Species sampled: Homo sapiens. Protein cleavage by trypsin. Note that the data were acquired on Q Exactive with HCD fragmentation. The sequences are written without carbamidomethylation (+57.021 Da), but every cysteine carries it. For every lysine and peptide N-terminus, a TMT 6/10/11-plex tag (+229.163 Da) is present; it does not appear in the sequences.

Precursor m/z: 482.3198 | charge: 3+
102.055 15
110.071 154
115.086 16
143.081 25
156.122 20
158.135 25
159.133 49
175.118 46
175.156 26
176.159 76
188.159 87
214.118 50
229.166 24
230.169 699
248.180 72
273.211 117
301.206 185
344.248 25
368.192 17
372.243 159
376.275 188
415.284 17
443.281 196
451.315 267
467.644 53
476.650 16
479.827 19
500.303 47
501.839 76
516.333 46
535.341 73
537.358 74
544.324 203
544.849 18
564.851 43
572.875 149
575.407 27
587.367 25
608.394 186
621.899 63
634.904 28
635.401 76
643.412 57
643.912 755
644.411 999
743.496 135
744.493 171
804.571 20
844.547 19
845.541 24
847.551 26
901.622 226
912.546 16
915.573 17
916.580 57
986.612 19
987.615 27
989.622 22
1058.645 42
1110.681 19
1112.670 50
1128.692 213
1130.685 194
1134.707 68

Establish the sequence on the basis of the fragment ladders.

The 3+ precursor ion, m/z 482.3198, has neutral mass 1443.938 Da.

Beginning at water plus a proton (19.018), read the y ions from the C-terminus:
y1 376.275: +357.257 = K(+229.16)
y3 804.571: +428.296 = tentatively A + K(+229.16), order unknown
y4 901.622: +97.051 = P
Final y -> MH+: 543.32 = a stretch of undetermined residues

We read the b series from the N-terminus, starting from a proton (1.007):
b1 301.206: +300.199 = A with the terminal +229.16
b2 372.243: +71.037 = A
b3 443.281: +71.038 = A
b4 544.324: +101.043 = T

Result: AAATP<gap 428.296>K, incomplete where a mass is shown.

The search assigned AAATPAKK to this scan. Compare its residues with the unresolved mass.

Gap 428.296 -> AK[TMT6plex] (428.295)
The whole peptide comes to 1443.938 Da, against 1443.938 measured.

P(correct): 0.99
Marked peaks: 230.169 (tag ion), 273.211 (a1), 301.206 (b1), 344.248 (a2), 372.243 (b2), 376.275 (y1), 415.284 (a3), 443.281 (b3), 451.315 (y4^2), 501.839 (y5^2), 516.333 (a4), 535.341 (b7^2), 537.358 (y6^2), 544.324 (b4), 572.875 (y7^2), 804.571 (y3), 901.622 (y4)